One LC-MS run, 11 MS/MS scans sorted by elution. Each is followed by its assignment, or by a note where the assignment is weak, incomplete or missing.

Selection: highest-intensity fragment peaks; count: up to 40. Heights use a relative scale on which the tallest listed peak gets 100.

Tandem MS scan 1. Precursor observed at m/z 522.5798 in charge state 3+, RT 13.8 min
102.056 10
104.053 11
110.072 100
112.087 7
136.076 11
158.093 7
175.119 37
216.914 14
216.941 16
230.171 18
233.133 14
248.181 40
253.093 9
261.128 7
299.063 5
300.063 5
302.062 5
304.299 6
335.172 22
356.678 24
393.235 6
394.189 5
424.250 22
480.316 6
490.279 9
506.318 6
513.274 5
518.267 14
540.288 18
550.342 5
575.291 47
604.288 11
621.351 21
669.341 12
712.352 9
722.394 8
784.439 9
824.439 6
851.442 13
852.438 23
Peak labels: 102.06 immonium E, 104.05 immonium M, 110.07 immonium H, 112.09 immonium R-NH3, 136.08 immonium Y, 158.09 y1-NH3+, 175.12 y1+, 230.17 cleaved tag, 335.17 b4++, 424.25 b2+, 604.29 y6+, 669.34 b4+
ID: [TMT6plex]-GHMNYEGP[Oxidation]GMAR selected as M+1, probability 25%; alternatively [TMT6plex]-GHMNYEGPGM[Oxidation]AR selected as M+1, probability 5%
The fragments leave the site open.

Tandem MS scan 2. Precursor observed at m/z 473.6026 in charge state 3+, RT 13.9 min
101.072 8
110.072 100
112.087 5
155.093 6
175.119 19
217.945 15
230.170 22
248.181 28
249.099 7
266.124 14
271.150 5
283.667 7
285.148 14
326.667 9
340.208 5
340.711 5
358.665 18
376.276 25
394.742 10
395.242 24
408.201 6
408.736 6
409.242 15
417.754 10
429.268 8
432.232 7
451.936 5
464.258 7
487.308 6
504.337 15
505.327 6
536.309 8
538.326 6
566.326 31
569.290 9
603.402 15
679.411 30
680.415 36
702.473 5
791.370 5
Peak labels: 101.07 immonium Q, 110.07 immonium H, 230.17 cleaved tag, 285.15 b3++, 358.67 b4++, 376.28 y1+, 408.20 b5++, 432.23 b2+, 451.94 prec-CH4SO+++, 487.31 y2-NH3+, 504.34 y2+, 569.29 b3+, 603.40 y3+, 702.47 y4+
ID: [TMT6plex]-SDHM[Oxidation]VVQK[TMT6plex] selected as M+1, probability 99%
Molecular formula: C55[13C]8H106N14[15N]2O18S | Intensity explained: 44%

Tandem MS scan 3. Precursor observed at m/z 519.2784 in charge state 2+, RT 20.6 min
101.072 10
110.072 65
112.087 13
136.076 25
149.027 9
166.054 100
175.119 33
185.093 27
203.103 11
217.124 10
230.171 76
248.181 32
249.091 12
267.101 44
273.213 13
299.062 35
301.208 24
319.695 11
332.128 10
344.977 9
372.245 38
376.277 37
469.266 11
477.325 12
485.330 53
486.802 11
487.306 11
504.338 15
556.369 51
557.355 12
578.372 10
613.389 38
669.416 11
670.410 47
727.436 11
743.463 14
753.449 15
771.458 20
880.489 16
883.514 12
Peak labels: 166.05 y1+, 203.10 y2-CH4SO+, 230.17 cleaved tag, 249.09 y2-H2O+, 267.10 y2+, 273.21 a1+, 301.21 b1+, 372.25 b2+, 485.33 b3+, 556.37 b4+, 613.39 b5+, 670.41 b6+, 743.46 a7+, 753.45 b7-H2O+, 771.46 b7+
ID: [TMT6plex]-AALAGGTTM[Oxidation], probability 99%
Molecular formula: C40[13C]4H77N10[15N]O15S | Intensity explained: 55%

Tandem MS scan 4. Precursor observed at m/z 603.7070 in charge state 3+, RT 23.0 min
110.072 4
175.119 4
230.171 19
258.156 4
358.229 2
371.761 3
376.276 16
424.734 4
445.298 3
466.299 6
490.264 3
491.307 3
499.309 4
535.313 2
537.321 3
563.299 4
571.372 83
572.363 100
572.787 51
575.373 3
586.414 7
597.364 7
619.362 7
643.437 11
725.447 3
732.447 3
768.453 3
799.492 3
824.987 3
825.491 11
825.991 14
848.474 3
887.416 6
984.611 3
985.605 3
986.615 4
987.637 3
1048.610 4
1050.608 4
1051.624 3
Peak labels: 110.07 immonium H, 230.17 cleaved tag, 358.23 b1+, 371.76 y4++, 376.28 y1+, 572.36 b3+, 586.41 y3+, 597.36 prec-NH3+++, 725.45 y10++, 799.49 b5+
ID: [TMT6plex]-QTLLNHERPIK[TMT6plex] selected as M+2, probability 99%
Molecular formula: C75[13C]8H141N21[15N]2O21 | Intensity explained: 39% | Source protein: Fibrinogen beta chain (Fgb, P14480)

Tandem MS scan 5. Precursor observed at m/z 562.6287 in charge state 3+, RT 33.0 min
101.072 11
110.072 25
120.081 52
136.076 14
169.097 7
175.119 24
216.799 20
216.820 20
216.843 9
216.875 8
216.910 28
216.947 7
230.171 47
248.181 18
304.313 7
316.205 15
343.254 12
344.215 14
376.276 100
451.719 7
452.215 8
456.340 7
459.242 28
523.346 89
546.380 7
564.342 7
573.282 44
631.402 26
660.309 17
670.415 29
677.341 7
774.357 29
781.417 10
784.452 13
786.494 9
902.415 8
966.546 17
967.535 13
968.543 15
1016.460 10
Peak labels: 101.07 immonium Q, 120.08 immonium F, 230.17 cleaved tag, 344.22 b1+, 376.28 y1+, 459.24 b2+, 523.35 y2+, 573.28 b3+, 660.31 b4+, 670.42 y3+, 774.36 b5+, 784.45 y4+, 902.42 b6+, 1016.46 b7+
ID: [TMT6plex]-NN[Deamidated]NSNQNFFK[TMT6plex], probability 90%; alternatively [TMT6plex]-NNN[Deamidated]SNQNFFK[TMT6plex], probability 5%
The fragments leave the site open.
Molecular formula: C68[13C]8H114N18[15N]2O23 | Intensity explained: 59% | Source protein: General vesicular transport factor p115 (Uso1, P41542)

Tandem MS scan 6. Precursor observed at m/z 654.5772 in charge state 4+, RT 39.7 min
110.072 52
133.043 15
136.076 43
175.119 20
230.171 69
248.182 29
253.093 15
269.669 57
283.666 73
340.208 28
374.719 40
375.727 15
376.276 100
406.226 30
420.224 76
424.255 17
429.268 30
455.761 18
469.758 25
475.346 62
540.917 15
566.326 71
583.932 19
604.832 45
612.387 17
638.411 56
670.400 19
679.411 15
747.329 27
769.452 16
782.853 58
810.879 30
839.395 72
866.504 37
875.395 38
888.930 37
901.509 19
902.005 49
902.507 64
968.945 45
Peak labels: 110.07 immonium H, 133.04 immonium C(cam), 136.08 immonium Y, 230.17 cleaved tag, 283.67 b3++, 340.21 b4++, 376.28 y1+, 420.22 b5++, 429.27 b2+, 469.76 b6++, 475.35 y2+, 566.33 b3+, 638.41 y3+, 679.41 b4+, 747.33 y10++, 769.45 y4+, 782.85 y11++, 810.88 b12++, 839.40 y12++, 866.50 y5+, 875.40 b13++, 888.93 y13++, 968.95 y14++
ID: [TMT6plex]-QAHLC[Carbamidomethyl]VLASNC[Carbamidomethyl]DEPMYVK[TMT6plex] and a sodium ion in place of a proton (+21.982 Da), position not fixed by the fragments, probability 90%

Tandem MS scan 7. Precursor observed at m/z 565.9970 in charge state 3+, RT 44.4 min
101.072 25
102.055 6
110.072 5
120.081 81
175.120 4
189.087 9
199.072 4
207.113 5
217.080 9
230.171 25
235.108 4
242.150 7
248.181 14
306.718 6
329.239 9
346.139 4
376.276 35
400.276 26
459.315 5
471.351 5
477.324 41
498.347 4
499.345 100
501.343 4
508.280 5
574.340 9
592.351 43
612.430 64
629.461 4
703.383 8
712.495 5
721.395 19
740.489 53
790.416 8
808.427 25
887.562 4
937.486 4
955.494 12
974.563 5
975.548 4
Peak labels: 101.07 immonium Q, 102.06 immonium E, 120.08 immonium F, 207.11 FS-CO internal, 230.17 cleaved tag, 235.11 FS internal, 242.15 IQ internal, 329.24 b1+, 376.28 y1+, 400.28 b2+, 459.32 y2-H2O+, 471.35 a3+, 477.32 y2+, 499.35 b3+, 574.34 y3-H2O+, 592.35 y3+, 612.43 b4+, 703.38 y4-H2O+, 712.50 a5+, 721.40 y4+, 740.49 b5+, 790.42 y5-H2O+, 808.43 y5+, 887.56 b6+, 937.49 y6-H2O+, 955.49 y6+
ID: [TMT6plex]-VAVIQFSEDTK[TMT6plex] selected as M+1, probability 99%
Molecular formula: C71[13C]8H129N15[15N]2O23 | Intensity explained: 88%

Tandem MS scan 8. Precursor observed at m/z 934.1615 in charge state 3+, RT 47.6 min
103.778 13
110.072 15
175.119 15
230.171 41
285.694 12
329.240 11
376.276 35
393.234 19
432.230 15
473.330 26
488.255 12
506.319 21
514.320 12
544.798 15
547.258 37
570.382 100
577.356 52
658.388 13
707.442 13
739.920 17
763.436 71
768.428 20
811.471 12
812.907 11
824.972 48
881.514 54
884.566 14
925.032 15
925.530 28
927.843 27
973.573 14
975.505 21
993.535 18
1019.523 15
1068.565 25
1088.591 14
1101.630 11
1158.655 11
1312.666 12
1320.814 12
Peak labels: 110.07 immonium H, 230.17 cleaved tag, 285.69 y3++, 376.28 y1+, 393.23 b1+, 473.33 y2+, 506.32 b2+, 570.38 y3+, 577.36 b3+, 707.44 y4+, 763.44 b4+, 812.91 y13-H2O++, 973.57 b6+, 993.54 y8+, 1019.52 y17++, 1101.63 b7+, 1158.66 b8+
ID: [TMT6plex]-YIAWPLQGW[Oxidation]QATFGGGDHPPK[TMT6plex], probability 70%

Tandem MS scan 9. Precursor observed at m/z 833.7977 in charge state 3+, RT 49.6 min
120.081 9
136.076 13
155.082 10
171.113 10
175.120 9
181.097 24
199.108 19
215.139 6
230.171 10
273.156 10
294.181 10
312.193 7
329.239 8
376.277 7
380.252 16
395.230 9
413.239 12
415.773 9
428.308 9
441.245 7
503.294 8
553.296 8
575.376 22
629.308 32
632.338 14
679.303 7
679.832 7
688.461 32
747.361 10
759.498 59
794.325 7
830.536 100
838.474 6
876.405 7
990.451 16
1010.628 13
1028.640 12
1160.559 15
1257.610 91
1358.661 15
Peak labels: 120.08 immonium F, 155.08 PG internal, 171.11 GL internal, 175.12 y1+, 181.10 PT-H2O internal, 199.11 PT internal, 215.14 TI internal, 230.17 cleaved tag, 294.18 PTI-H2O internal, 312.19 PTI internal, 329.24 b1+, 413.24 PTIT internal, 428.31 b2+, 503.29 y4+, 575.38 b3+, 629.31 y11++, 632.34 y5+, 679.83 y12++, 688.46 b4+, 747.36 y6+, 759.50 b5+, 830.54 b6+, 876.41 y7+, 990.45 y8+, 1010.63 b8-H2O+, 1028.64 b8+, 1160.56 y10+, 1257.61 y11+, 1358.66 y12+
ID: [TMT6plex]-VVFIAAPTITPGLNEDESLQR, probability 99%
Molecular formula: C109[13C]4H184N27[15N]O35 | Intensity explained: 86% | Source protein: Peripheral plasma membrane protein CASK (Cask, Q62915)

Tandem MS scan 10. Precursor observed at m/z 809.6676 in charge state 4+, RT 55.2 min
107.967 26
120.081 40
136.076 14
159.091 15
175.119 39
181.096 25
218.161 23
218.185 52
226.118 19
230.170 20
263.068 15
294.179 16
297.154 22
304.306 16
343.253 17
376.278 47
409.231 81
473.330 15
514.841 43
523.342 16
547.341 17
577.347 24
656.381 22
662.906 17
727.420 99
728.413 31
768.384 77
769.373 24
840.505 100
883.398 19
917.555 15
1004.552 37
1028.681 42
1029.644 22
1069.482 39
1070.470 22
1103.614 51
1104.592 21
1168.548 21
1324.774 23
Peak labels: 120.08 immonium F, 159.09 immonium W, 175.12 y1+, 230.17 cleaved tag, 263.07 M[Oxidation]D internal, 343.25 b1+, 409.23 y3+, 656.38 b4+, 727.42 b5+, 768.38 y6+, 840.51 b6+, 883.40 y7+, 1069.48 y8+, 1168.55 y9+
ID: [TMT6plex]-LPDTALPTLQN[Deamidated]GAAVM[Oxidation]DLVWDPFDPHR, probability 60%; alternatively [TMT6plex]-LPDTALPTLQNGAAVM[Oxidation]DLVWDPFDPHR selected as M+1, probability 20%
Either deamidation, or the instrument picked a heavier isotope.

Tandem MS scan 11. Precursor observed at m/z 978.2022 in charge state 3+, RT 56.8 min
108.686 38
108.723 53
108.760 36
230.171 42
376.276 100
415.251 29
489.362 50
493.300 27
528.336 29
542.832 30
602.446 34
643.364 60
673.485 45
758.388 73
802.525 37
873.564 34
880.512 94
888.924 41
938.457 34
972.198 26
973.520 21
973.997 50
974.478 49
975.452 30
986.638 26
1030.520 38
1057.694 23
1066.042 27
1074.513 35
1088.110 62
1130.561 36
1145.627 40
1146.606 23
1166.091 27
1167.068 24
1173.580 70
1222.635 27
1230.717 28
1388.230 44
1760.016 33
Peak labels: 230.17 cleaved tag, 376.28 y1+, 415.25 b2+, 489.36 y2+, 528.34 b3+, 602.45 y3+, 643.36 b4+, 673.49 y4+, 758.39 b5+, 802.53 y5+, 873.56 y6+, 880.51 y16++, 972.20 prec-H2O+++, 975.45 b7+, 986.64 y7+, 1057.69 y8+, 1074.51 b8+, 1088.11 y20++, 1145.63 y21++, 1173.58 b9+, 1760.02 y16+
ID: [TMT6plex]-NAIDDGC[Carbamidomethyl]VVPGAGAVEVALAEALIK[TMT6plex] with a sodium ion in place of a proton (+21.982 Da); the site is not settled, probability 90%
Source protein: T-complex protein 1 subunit zeta (Cct6a, F7ELS2)

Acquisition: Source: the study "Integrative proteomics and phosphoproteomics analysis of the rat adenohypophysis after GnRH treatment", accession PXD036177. Sample: Rattus norvegicus. Sample details: material: adenohypophysis; multiplexed conditions: negative control and GnRH (gonadorelin) treated. The proteins underwent trypsin digestion. Fragment spectra were generated by HCD and measured on Q Exactive HF.